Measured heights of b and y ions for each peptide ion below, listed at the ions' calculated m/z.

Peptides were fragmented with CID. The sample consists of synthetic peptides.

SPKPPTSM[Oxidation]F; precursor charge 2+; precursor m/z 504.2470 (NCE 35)
```text
(166.086,7%) "y1"
(185.092,8%) "b2"
(313.187,50%) "b3"
(348.190,2%) "b7++"
(400.154,12%) "y3"
(410.240,2%) "b4"
(412.205,58%) "y7++"
(421.707,80%) "b8++"
(460.731,20%) "y8++"
(598.254,3%) "y5"
(608.340,13%) "b6"
(695.372,100%) "b7"
(823.402,16%) "y7"
(842.408,18%) "b8"
```

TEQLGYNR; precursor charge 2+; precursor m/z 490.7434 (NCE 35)
```text
(175.119,14%) "y1"
(231.098,30%) "b2"
(255.127,5%) "y4++"
(289.162,14%) "y2"
(311.669,3%) "y5++"
(359.156,32%) "b3"
(375.698,33%) "y6++"
(440.220,5%) "y7++"
(452.225,36%) "y3"
(472.240,86%) "b4"
(509.247,100%) "y4"
(529.262,11%) "b5"
(622.331,62%) "y5"
(692.325,8%) "b6"
(750.389,85%) "y6"
(806.368,6%) "b7"
```

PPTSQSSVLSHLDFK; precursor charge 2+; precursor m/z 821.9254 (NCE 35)
```text
(294.181,17%) "y2"
(296.160,4%) "b3"
(383.193,2%) "b4"
(409.208,10%) "y3"
(430.237,1%) "y7++"
(511.251,6%) "b5"
(522.292,9%) "y4"
(523.287,3%) "y9++"
(561.283,20%) "b11++"
(566.803,4%) "y10++"
(598.283,4%) "b6"
(617.825,31%) "b12++"
(630.833,3%) "y11++"
(659.351,11%) "y5"
(674.349,8%) "y12++"
(675.338,100%) "b13++"
(685.315,4%) "b7"
(724.873,4%) "y13++"
(746.383,21%) "y6"
(748.873,45%) "b14++"
(773.399,33%) "y14++"
(784.384,13%) "b8"
(859.467,11%) "y7"
(897.468,14%) "b9"
(958.536,5%) "y8"
(984.500,9%) "b10"
(1045.568,9%) "y9"
(1121.559,16%) "b11"
(1132.600,14%) "y10"
(1234.643,18%) "b12"
(1260.658,3%) "y11"
(1347.690,5%) "y12"
(1349.670,37%) "b13"
(1448.738,4%) "y13"
(1496.738,5%) "b14"
(1545.791,2%) "y14"
```

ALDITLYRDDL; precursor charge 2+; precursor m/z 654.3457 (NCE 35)
```text
(247.129,3%) "y2"
(300.155,27%) "b3"
(362.156,6%) "y3"
(397.706,1%) "y6++"
(413.239,17%) "b4"
(473.771,6%) "b8++"
(504.772,2%) "y8++"
(514.287,27%) "b5"
(518.257,43%) "y4"
(531.285,2%) "b9++"
(562.285,7%) "y9++"
(588.798,69%) "b10++"
(618.827,7%) "y10++"
(627.371,50%) "b6"
(681.320,100%) "y5"
(790.435,27%) "b7"
(794.404,49%) "y6"
(895.452,79%) "y7"
(946.536,26%) "b8"
(1008.536,12%) "y8"
(1061.563,12%) "b9"
(1123.563,25%) "y9"
(1176.589,14%) "b10"
```

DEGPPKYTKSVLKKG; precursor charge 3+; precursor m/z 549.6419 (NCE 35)
```text
(204.134,8%) "y2"
(245.077,14%) "b2"
(302.098,4%) "b3"
(316.211,8%) "y6++"
(332.229,4%) "y3"
(380.258,4%) "y7++"
(399.151,2%) "b4"
(430.782,4%) "y8++"
(445.313,10%) "y4"
(496.204,6%) "b5"
(508.756,6%) "b9++"
(512.313,27%) "y9++"
(576.361,2%) "y10++"
(601.806,4%) "b11++"
(624.887,20%) "y11++"
(631.414,22%) "y6"
(658.348,4%) "b12++"
(673.414,27%) "y12++"
(701.924,100%) "y13++"
(722.396,25%) "b13++"
(759.509,4%) "y7"
(787.362,2%) "b7"
(888.410,4%) "b8"
(1016.505,4%) "b9"
```

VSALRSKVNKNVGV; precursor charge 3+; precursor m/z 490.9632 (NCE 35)
```text
(175.108,2%) "y2"
(187.108,4%) "b2"
(365.216,3%) "y7++"
(371.732,3%) "b7++"
(421.266,9%) "b8++"
(429.264,5%) "y8++"
(472.780,8%) "y9++"
(478.288,4%) "b9++"
(516.314,2%) "y5"
(527.330,1%) "b5"
(542.335,5%) "b10++"
(550.830,4%) "y10++"
(599.357,9%) "b11++"
(607.372,10%) "y11++"
(630.357,7%) "y6"
(642.891,67%) "y12++"
(648.891,18%) "b12++"
(677.402,28%) "b13++"
(686.407,100%) "y13++"
(729.425,5%) "y7"
(742.457,4%) "b7"
```

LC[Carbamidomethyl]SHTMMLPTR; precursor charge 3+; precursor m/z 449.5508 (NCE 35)
```text
(175.119,2%) "y1"
(187.113,10%) "y3++"
(243.655,3%) "y4++"
(274.122,10%) "b2"
(276.167,4%) "y2"
(300.134,6%) "b5++"
(309.176,2%) "y5++"
(365.654,11%) "b6++"
(373.219,100%) "y3"
(374.696,16%) "y6++"
(425.220,4%) "y7++"
(431.174,23%) "b7++"
(486.303,20%) "y4"
(487.716,20%) "b8++"
(493.749,4%) "y8++"
(498.213,6%) "b4"
(537.265,55%) "y9++"
(599.261,6%) "b5"
(617.344,83%) "y5"
(730.301,4%) "b6"
(748.384,8%) "y6"
(849.432,2%) "y7"
(861.342,22%) "b7"
(974.426,3%) "b8"
```